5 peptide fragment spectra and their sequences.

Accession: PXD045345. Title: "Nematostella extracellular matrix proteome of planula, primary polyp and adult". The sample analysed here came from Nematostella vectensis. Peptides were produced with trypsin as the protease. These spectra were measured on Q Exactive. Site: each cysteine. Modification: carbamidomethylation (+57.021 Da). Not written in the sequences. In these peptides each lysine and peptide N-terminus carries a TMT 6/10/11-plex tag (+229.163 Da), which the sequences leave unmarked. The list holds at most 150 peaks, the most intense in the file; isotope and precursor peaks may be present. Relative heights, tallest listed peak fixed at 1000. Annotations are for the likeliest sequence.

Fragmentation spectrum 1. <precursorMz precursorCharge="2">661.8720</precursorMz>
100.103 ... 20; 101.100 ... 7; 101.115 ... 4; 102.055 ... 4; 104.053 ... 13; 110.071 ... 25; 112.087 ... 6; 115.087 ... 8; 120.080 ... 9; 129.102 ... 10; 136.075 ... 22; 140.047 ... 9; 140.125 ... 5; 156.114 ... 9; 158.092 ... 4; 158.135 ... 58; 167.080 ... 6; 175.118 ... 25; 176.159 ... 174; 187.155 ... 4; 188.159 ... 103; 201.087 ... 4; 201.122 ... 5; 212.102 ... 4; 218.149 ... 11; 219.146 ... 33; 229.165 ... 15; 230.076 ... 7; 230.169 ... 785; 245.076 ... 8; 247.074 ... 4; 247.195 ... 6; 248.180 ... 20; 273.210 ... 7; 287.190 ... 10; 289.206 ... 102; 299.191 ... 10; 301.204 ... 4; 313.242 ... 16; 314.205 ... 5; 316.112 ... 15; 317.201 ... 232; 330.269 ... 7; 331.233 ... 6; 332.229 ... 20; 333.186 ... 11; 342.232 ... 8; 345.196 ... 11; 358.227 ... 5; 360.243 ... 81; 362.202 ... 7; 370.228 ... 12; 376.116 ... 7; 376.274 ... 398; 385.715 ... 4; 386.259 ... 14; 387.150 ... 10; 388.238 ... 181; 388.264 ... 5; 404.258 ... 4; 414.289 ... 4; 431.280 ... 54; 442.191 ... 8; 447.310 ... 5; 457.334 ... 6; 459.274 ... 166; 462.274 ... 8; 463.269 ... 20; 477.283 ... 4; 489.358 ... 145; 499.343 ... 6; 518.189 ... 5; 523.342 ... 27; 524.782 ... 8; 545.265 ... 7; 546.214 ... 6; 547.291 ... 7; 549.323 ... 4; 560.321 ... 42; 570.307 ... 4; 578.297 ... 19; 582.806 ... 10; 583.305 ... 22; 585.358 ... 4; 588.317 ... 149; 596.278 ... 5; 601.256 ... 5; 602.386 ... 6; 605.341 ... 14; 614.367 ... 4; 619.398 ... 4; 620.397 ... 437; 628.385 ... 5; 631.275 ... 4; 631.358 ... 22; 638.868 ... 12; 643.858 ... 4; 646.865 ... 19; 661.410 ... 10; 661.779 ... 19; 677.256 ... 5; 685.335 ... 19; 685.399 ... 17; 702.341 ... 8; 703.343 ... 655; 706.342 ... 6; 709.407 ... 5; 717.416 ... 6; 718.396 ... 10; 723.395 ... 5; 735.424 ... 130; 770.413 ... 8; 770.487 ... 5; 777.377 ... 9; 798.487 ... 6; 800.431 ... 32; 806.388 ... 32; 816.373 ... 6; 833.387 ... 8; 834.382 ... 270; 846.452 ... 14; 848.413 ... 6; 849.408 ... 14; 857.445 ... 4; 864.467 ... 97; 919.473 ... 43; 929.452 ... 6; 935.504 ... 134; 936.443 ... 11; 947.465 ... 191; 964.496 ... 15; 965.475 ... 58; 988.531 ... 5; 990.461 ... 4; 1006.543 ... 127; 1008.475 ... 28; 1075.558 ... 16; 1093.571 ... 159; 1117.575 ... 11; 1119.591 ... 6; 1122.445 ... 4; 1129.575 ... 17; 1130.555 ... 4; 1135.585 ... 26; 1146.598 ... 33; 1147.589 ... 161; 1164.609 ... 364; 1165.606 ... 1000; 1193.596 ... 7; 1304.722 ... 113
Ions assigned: 376.27 is y1 +K, 489.36 is y2 +L, 620.40 is y3 +M, 735.42 is y4 +D, 864.47 is y5 +E, 935.50 is y6 +A, 1006.54 is y7 +A, 317.20 is b1 +S, 388.24 is b2 +A, 459.27 is b3 +A, 588.32 is b4 +E, 703.34 is b5 +D, 834.38 is b6 +M, 947.47 is b7 +L, 602.39 is y3-H2O, 717.42 is y4-H2O, 718.40 is y4-NH3, 846.45 is y5-H2O, 988.53 is y7-H2O, 370.23 is b2-H2O, 570.31 is b4-H2O, 685.34 is b5-H2O, 816.37 is b6-H2O, 929.45 is b7-H2O, 289.21 is a1, 360.24 is a2, 431.28 is a3, 560.32 is a4, 806.39 is a6, 919.47 is a7, 201.09 is int AE, 245.08 is int ED, 247.07 is int DM, 316.11 is int AED, 376.12 is int EDM, 387.15 is int AAED, 102.06 is immonium E, 104.05 is immonium M, 230.17 is cleaved tag
Peptide: SAAEDMLK
Probability correct: 99%
Modifications: only the fixed ones; Bond coverage: 7 of 7; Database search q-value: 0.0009; Order taken from the database: none

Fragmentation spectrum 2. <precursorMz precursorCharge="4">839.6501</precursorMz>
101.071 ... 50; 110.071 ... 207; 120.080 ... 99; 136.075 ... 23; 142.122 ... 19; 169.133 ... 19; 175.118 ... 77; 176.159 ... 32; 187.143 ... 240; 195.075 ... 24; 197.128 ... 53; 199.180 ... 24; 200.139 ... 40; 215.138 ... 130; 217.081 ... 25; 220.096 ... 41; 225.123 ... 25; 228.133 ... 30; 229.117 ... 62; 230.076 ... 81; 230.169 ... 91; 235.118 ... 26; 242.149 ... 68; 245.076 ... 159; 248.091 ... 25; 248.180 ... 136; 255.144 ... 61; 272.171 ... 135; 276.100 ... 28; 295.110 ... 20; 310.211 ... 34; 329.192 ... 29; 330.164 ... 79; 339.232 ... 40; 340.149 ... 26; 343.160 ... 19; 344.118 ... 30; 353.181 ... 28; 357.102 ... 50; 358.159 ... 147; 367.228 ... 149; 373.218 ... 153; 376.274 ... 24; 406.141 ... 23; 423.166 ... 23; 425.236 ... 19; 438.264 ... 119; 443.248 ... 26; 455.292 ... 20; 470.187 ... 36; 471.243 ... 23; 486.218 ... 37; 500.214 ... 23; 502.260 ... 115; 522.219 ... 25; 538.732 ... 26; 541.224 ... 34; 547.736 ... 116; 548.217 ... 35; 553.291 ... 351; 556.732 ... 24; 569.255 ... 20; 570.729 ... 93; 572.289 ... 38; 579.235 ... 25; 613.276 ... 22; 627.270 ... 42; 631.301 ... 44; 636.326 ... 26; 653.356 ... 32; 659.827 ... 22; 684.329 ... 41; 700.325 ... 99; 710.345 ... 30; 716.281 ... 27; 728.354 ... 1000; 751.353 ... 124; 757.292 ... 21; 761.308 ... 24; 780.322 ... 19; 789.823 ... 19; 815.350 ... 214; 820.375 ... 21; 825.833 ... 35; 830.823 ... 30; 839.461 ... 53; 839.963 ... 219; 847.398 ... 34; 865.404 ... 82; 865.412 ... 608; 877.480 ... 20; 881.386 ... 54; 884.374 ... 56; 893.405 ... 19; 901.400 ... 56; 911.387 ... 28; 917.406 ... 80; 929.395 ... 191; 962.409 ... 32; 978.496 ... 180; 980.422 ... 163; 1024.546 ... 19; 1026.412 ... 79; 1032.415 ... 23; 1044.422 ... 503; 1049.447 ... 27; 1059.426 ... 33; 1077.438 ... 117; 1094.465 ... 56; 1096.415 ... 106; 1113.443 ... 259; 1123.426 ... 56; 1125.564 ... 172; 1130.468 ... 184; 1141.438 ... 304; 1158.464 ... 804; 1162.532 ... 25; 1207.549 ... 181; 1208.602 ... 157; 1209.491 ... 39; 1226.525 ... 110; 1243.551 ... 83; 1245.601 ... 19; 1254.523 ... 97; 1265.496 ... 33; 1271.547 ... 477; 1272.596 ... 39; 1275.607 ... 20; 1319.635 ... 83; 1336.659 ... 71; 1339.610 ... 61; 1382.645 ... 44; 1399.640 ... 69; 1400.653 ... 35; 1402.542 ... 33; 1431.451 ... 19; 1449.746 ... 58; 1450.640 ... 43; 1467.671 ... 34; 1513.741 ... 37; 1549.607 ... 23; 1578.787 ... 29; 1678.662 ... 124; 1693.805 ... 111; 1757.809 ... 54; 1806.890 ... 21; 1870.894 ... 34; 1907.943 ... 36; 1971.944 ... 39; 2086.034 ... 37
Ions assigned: 175.12 is y1 +R, 272.17 is y2 +P, 373.22 is y3 +T, 502.26 is y4 +E, 631.30 is y5 +E, 728.35 is y6 +P, 865.41 is y7 +H, 978.50 is y8 +I, 1125.56 is y9 +F, 1272.60 is y10 +M[+15.9949], 1513.74 is y12 +LQ, 1757.81 is y14 +DE, 1870.89 is y15 +I, 1971.94 is y16 +T, 367.23 is b1 +H, 438.26 is b2 +A, 553.29 is b3 +D, 700.33 is b4 +M[+15.9949], 815.35 is b5 +D, 929.40 is b6 +N, 1044.42 is b7 +D, 1158.46 is b8 +N, 1271.55 is b9 +L, 255.14 is y2-NH3, 710.35 is y6-H2O, 847.40 is y7-H2O, 1208.60 is y10-CH4SO, 1336.66 is y11-CH4SO, 1382.65 is y11-H2O, 1449.75 is y12-CH4SO, 1578.79 is y13-CH4SO, 1693.81 is y14-CH4SO, 1806.89 is y15-CH4SO, 1907.94 is y16-CH4SO, 1450.64 is y24-H2O++, 636.33 is b4-CH4SO, 751.35 is b5-CH4SO, 911.39 is b6-H2O, 980.42 is b7-CH4SO, 1026.41 is b7-H2O, 1094.47 is b8-CH4SO, 1141.44 is b8-NH3, 570.73 is b8-H2O++, 1207.55 is b9-CH4SO, 1254.52 is b9-NH3, 627.27 is b9-H2O++, 1467.67 is b11-H2O, 339.23 is a1, 901.40 is a6, 1130.47 is a8, 1243.55 is a9, 187.14 is int LT-CO, 197.13 is int LT-H2O, 200.14 is int NL-CO, 215.14 is int LT, 217.08 is int DE-CO, 228.13 is int NL, 229.12 is int ID, 230.08 is int DN, 235.12 is int HP, 242.15 is int LQ, 245.08 is int DE, 276.10 is int QM[+15.9949], 295.11 is int M[+15.9949]F, 330.16 is int TID, 340.15 is int IDE-H2O, 343.16 is int DNL, 344.12 is int NDN, 358.16 is int IDE, 423.17 is int QM[+15.9949]F, 443.25 is int LTID, 471.24 is int IDEL, 486.22 is int DELQ, 101.07 is immonium Q, 110.07 is immonium H, 120.08 is immonium F, 230.17 is cleaved tag
Peptide: HADM[+15.9949]DNDNLLTIDELQM[+15.9949]FIHPEETPR
Probability correct: 99%
Modifications: oxidation on M4 and oxidation on M17; Bond coverage: 23 of 25; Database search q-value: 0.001; Order taken from the database: D13-E14, L15-Q16

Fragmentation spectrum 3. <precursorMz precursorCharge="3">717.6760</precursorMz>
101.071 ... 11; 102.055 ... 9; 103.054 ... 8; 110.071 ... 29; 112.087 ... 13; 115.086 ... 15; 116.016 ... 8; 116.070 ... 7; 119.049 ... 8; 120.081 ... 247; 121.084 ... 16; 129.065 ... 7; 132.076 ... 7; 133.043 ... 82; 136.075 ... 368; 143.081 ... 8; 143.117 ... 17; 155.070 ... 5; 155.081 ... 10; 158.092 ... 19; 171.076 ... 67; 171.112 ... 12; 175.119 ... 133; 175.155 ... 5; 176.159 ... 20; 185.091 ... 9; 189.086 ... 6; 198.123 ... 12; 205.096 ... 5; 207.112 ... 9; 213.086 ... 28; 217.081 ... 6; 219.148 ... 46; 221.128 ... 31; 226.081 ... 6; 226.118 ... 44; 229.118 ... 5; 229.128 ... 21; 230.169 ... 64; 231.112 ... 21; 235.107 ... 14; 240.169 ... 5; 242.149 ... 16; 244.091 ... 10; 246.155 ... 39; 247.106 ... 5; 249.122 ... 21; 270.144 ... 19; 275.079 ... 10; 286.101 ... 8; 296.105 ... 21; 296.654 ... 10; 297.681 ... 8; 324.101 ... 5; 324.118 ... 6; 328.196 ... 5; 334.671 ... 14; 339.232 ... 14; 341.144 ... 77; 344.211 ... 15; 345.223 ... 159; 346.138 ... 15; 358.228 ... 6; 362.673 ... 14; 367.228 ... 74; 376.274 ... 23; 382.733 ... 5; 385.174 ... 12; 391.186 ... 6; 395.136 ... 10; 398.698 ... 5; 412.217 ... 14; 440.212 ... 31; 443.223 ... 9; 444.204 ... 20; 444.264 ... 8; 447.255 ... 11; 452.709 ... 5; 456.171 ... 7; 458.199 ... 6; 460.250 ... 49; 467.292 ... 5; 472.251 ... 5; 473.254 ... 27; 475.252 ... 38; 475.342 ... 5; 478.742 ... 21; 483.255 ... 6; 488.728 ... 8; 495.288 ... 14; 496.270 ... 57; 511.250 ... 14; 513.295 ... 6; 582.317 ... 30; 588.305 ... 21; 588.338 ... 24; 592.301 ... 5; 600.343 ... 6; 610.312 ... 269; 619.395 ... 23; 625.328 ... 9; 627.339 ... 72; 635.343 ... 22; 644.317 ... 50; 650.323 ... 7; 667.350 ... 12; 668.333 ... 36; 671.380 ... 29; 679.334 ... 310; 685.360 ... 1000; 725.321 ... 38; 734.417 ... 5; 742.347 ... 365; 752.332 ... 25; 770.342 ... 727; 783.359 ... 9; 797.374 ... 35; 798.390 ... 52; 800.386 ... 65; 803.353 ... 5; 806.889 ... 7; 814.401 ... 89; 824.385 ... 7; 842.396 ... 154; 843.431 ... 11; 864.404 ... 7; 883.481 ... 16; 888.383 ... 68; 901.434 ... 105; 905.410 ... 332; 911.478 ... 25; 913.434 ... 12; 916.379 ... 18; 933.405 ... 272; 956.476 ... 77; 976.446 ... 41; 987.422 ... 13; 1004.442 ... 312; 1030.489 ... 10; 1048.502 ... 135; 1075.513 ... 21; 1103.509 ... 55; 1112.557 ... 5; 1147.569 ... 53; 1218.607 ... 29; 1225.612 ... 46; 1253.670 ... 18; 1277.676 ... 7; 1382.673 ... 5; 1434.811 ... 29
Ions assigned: 175.12 is y1 +R, 246.16 is y2 +A, 345.22 is y3 +V, 460.25 is y4 +D, 588.31 is y5 +Q, 685.36 is y6 +P, 800.39 is y7 +D, 901.43 is y8 +T, 1048.50 is y9 +F, 1147.57 is y10 +V, 1218.61 is y11 +A, 367.23 is b1 +H, 496.27 is b2 +E, 610.31 is b3 +N, 770.34 is b4 +C, 933.41 is b5 +Y, 1004.44 is b6 +A, 1103.51 is b7 +V, 158.09 is y1-NH3, 229.13 is y2-NH3, 328.20 is y3-NH3, 443.22 is y4-NH3, 667.35 is y6-H2O, 668.33 is y6-NH3, 334.67 is y6-NH3++, 783.36 is y7-NH3, 1030.49 is y9-H2O, 592.30 is b3-H2O, 296.65 is b3-H2O++, 752.33 is b4-H2O, 916.38 is b5-NH3, 458.20 is b5-H2O++, 987.42 is b6-NH3, 725.32 is b10-NH3++, 339.23 is a1, 582.32 is a3, 742.35 is a4, 905.41 is a5, 976.45 is a6, 1075.51 is a7, 143.12 is int AV-CO, 171.11 is int AV, 185.09 is int DP-CO, 189.09 is int TD-CO, 198.12 is int PQ-CO, 207.11 is int YA-CO, 213.09 is int DP, 217.08 is int TD, 221.13 is int FT-CO, 226.08 is int EN-H2O, 226.12 is int PQ, 231.11 is int FT-H2O, 235.11 is int YA, 244.09 is int EN, 249.12 is int FT, 275.08 is int NC, 296.11 is int CY-CO, 324.10 is int CY, 341.14 is int DPQ, 395.14 is int CYA, 440.21 is int PQDV, 456.17 is int DPQD, 511.25 is int PQDVA, 101.07 is immonium Q, 102.06 is immonium E, 110.07 is immonium H, 112.09 is immonium R-NH3, 120.08 is immonium F, 133.04 is immonium C(cam), 136.08 is immonium Y, 230.17 is cleaved tag, 121.08 is immonium F isotope
Peptide: HENCYAVFTDPQDVAR
Probability correct: 99%
Modifications: only the fixed ones; Bond coverage: 15 of 15; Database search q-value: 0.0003; Order taken from the database: none

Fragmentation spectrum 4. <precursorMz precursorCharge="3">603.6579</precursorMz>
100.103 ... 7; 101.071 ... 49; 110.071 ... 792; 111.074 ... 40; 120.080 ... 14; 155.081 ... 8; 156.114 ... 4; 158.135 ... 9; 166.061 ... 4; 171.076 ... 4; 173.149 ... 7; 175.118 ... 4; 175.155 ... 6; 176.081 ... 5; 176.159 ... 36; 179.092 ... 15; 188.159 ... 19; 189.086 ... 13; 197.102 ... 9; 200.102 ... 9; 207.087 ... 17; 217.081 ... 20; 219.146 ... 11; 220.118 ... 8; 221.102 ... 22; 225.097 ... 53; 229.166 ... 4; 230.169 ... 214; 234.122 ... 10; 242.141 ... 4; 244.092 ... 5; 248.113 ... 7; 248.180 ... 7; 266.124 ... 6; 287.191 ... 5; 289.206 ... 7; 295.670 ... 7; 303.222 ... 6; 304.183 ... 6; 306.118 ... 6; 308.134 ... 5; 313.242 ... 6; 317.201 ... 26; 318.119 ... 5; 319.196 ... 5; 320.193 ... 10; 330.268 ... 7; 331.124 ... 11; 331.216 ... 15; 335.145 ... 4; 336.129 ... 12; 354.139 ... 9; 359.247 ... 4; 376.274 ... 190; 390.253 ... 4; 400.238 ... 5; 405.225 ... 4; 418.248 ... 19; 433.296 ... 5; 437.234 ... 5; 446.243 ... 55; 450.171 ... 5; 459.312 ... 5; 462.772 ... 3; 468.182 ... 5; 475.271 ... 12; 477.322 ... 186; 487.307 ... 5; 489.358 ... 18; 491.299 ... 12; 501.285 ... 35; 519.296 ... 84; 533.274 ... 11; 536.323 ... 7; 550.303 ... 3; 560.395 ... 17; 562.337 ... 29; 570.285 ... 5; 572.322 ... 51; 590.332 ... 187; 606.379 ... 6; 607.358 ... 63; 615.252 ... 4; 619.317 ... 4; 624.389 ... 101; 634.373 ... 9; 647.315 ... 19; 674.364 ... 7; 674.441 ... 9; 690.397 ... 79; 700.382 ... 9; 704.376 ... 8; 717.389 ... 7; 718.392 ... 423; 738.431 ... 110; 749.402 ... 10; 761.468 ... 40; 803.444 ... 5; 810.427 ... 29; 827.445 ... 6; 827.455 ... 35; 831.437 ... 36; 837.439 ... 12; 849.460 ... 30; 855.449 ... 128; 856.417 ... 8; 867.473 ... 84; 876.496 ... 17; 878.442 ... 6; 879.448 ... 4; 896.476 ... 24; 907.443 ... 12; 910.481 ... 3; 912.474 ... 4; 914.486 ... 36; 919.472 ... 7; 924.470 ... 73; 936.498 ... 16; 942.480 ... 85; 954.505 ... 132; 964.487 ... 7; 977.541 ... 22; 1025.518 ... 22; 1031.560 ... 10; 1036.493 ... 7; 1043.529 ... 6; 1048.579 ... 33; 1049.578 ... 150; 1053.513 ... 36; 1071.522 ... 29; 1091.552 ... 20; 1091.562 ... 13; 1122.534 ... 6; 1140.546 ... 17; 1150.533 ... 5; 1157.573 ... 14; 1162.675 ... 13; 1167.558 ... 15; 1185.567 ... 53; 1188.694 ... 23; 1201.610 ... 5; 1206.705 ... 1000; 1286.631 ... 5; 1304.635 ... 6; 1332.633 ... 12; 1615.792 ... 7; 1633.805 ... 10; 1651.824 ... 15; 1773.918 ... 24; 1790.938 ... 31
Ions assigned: 376.27 is y1 +K, 477.32 is y2 +T, 624.39 is y3 +F, 738.43 is y4 +N, 867.47 is y5 +E, 954.51 is y6 +S, 1091.56 is y7 +H, 317.20 is b1 +S, 418.25 is b2 +T, 519.30 is b3 +T, 590.33 is b4 +A, 718.39 is b5 +Q, 855.45 is b6 +H, 942.48 is b7 +S, 1071.52 is b8 +E, 1185.57 is b9 +N, 1332.63 is b10 +F, 359.25 is y1-NH3, 459.31 is y2-H2O, 606.38 is y3-H2O, 607.36 is y3-NH3, 304.18 is y3-NH3++, 849.46 is y5-H2O, 936.50 is y6-H2O, 1201.61 is y8-H2O, 400.24 is b2-H2O, 501.29 is b3-H2O, 572.32 is b4-H2O, 700.38 is b5-H2O, 837.44 is b6-H2O, 924.47 is b7-H2O, 1053.51 is b8-H2O, 1167.56 is b9-H2O, 289.21 is a1, 390.25 is a2, 491.30 is a3, 562.34 is a4, 690.40 is a5, 827.46 is a6, 914.49 is a7, 1043.53 is a8, 1157.57 is a9, 1304.64 is a10, 189.09 is int SE-CO, 197.10 is int HS-CO, 200.10 is int AQ, 207.09 is int HS-H2O, 217.08 is int SE, 225.10 is int HS, 244.09 is int EN, 266.12 is int QH, 331.12 is int SEN, 336.13 is int HSE-H2O, 354.14 is int HSE, 468.18 is int HSEN, 101.07 is immonium Q, 110.07 is immonium H, 120.08 is immonium F, 230.17 is cleaved tag, 111.07 is immonium H isotope
Peptide: STTAQHSENFTK
Probability correct: 99%
Modifications: only the fixed ones; Bond coverage: 11 of 11; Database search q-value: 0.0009; Order taken from the database: none

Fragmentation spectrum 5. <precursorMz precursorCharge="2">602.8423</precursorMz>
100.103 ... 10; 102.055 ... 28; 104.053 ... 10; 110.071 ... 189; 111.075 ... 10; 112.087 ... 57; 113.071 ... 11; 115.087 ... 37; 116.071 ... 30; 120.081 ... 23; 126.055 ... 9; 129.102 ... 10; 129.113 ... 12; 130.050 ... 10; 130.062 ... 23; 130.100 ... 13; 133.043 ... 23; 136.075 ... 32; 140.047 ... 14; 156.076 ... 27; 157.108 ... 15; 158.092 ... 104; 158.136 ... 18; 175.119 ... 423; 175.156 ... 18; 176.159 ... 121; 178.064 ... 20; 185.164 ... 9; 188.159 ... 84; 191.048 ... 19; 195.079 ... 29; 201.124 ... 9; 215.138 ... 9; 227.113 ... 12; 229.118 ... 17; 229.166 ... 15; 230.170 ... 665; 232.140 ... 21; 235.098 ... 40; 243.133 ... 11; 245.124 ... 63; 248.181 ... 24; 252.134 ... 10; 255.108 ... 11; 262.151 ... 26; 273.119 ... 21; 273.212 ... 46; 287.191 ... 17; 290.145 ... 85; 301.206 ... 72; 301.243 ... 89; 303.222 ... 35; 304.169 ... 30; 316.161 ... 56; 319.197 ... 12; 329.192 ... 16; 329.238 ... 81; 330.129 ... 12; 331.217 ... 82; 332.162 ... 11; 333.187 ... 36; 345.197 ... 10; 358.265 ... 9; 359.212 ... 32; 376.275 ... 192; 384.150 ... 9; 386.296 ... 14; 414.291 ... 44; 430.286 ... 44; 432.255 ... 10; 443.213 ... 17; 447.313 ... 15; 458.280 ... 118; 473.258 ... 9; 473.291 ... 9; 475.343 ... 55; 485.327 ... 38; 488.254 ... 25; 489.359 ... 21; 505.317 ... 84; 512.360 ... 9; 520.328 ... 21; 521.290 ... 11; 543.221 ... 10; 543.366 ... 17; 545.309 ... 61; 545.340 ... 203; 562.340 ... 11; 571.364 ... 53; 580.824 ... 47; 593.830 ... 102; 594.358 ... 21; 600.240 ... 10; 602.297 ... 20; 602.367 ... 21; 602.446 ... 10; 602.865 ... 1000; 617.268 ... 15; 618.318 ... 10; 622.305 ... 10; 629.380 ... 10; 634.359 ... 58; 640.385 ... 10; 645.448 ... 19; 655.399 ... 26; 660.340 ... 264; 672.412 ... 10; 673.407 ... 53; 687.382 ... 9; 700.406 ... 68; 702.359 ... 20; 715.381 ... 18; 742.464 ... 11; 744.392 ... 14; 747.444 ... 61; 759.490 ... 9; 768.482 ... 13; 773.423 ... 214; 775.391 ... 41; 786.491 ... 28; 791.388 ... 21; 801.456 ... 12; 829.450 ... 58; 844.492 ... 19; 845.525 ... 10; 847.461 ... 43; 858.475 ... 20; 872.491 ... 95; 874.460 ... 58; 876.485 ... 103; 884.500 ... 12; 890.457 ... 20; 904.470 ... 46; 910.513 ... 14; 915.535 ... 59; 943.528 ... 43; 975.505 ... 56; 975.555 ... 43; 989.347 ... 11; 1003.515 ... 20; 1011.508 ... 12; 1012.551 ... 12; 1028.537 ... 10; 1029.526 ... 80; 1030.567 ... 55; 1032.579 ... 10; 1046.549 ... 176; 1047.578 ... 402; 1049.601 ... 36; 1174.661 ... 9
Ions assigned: 175.12 is y1 +R, 262.15 is y2 +S, 333.19 is y3 +A, 432.26 is y4 +V, 545.34 is y5 +L, 775.39 is y7 +DD, 874.46 is y8 +V, 331.22 is b1 +T, 430.29 is b2 +V, 545.31 is b3 +D, 660.34 is b4 +D, 773.42 is b5 +L, 872.49 is b6 +V, 943.53 is b7 +A, 1030.57 is b8 +S, 157.11 is y1-H2O, 158.09 is y1-NH3, 245.12 is y2-NH3, 316.16 is y3-NH3, 1012.55 is b8-H2O, 303.22 is a1, 844.49 is a6, 915.54 is a7, 593.83 is p-H2O++, 330.13 is int VDD, 443.21 is int VDDL, 112.09 is immonium R-NH3, 129.11 is immonium R, 230.17 is cleaved tag
Peptide: TVDDLVASR
Probability correct: 99%
Modifications: only the fixed ones; Bond coverage: 8 of 8; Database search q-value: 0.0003; Order taken from the database: none